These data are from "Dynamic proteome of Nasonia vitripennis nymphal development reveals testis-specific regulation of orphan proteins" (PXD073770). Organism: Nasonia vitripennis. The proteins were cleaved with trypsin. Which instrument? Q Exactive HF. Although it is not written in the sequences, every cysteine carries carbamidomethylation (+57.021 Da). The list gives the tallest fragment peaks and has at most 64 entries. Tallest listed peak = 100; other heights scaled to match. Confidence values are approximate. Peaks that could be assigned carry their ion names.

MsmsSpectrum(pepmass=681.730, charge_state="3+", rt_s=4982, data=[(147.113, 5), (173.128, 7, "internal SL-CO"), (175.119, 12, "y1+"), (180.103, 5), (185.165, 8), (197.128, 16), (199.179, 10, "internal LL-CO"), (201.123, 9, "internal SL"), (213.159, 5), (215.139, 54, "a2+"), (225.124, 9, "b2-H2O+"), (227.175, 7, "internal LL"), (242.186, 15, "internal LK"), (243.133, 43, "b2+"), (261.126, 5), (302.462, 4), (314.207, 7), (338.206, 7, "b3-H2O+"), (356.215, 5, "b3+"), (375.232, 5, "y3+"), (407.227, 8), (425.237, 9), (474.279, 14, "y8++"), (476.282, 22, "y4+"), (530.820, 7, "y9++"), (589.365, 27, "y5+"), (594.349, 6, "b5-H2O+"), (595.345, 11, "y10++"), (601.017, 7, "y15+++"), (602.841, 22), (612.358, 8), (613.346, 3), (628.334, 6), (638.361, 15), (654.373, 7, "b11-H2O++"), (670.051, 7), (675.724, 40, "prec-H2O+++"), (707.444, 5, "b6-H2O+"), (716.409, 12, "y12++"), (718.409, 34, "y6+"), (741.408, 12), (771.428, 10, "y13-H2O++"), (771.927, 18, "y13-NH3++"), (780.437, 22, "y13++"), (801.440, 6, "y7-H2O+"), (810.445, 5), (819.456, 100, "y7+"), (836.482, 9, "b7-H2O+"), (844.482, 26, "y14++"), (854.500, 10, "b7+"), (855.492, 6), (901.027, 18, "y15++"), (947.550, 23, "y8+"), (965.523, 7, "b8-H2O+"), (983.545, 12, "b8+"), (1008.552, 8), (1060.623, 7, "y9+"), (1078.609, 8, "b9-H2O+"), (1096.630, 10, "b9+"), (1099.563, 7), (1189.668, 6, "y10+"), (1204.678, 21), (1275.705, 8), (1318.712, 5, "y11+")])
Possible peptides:
1. ELLKQLEELKTELTSLR (99%)
Calculated mass: 2042.1623 Da
Matched intensity: 77%
Protein: Large ribosomal subunit protein uL29 (100121722, A0A7M7G4G3)
Position in protein: 16-32